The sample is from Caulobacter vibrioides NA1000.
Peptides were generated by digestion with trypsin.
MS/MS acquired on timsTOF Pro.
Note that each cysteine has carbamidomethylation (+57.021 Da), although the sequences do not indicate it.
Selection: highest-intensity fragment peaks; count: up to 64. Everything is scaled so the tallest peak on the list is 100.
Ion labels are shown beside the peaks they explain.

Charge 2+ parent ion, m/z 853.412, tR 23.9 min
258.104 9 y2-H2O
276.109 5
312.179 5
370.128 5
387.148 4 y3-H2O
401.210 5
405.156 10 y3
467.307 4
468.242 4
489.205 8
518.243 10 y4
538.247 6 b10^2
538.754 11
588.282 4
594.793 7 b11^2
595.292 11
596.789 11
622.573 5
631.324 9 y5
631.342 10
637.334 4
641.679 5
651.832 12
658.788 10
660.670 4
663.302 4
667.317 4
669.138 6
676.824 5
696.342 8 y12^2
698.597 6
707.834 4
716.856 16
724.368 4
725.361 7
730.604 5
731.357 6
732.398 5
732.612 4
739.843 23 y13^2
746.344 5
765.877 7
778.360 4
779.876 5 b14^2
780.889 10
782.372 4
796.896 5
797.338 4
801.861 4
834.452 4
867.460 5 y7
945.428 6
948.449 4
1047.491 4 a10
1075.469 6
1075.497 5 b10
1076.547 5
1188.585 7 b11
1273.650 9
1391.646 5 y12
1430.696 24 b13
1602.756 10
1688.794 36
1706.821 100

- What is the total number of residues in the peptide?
  15 residues in total.

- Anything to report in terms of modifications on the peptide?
  No, none.

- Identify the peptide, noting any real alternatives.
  {"NISGTNHDHVLLEQE": "near certain, 99%"}

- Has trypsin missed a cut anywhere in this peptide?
  No site was missed.

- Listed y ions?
  y3, y4, y5, y7, y12 and y13.

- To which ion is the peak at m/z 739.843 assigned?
  Peak at m/z 739.843, assigned y13^2: the last 13 residues (SGTNHDHVLLEQE), charge 2+.